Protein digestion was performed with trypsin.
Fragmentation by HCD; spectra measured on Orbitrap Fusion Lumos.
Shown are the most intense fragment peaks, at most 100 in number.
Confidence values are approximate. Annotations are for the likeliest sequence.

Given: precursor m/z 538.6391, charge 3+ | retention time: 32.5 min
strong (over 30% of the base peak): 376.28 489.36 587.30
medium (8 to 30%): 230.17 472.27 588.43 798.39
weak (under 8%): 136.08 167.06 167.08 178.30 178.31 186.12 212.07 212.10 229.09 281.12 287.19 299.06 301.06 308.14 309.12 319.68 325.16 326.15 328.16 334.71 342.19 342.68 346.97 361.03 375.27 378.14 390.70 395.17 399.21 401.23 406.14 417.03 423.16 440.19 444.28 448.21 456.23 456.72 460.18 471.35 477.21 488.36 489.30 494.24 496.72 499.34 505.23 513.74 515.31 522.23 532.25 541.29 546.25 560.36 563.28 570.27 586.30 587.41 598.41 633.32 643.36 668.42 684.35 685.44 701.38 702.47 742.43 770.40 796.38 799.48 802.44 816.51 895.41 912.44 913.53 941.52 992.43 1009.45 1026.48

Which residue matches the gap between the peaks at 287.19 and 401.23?
Gap 114.04: asparagine (N), residue mass 114.04.

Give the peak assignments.
ion	m/z
y_1 +K(tmt)	376.28
y_2 +L	489.36
y_3 +V	588.43
y_4 +N	702.47
y_5 +N	816.51
b_1 +(tmt)-G	287.19
b_2 +N	401.23
b_3 +A	472.27
b_4 +D	587.30
b_5 +P	684.35
b_6 +N	798.39
b_7 +N	912.44
b_8 +N	1026.48
y_2-18	471.35
y_4-17	685.44
y_5-17	799.48
y_6-17	913.53
b_4-17	570.27
b_7-17	895.41
b_8-17	1009.45
a_3	444.28
a_6	770.40
internal PN	212.10
internal NN	229.09
internal PNN	326.15
internal NNV	328.16
internal PNNN	440.19
whole tag	230.17

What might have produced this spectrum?
1) (tmt)-GNADPNNNVLK(tmt) 99%

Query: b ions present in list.
b1, b2, b3, b4, b5, b6, b7 and b8.

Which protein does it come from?
Glycine dehydrogenase (decarboxylating) 2, mitochondrial (GLDP2, O80988), residues 965 to 975 (other genes whose proteins hold it: 4).

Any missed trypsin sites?
Missed sites: 0.

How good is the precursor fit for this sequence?
The expected m/z is 538.6386, making the error +1.0 ppm.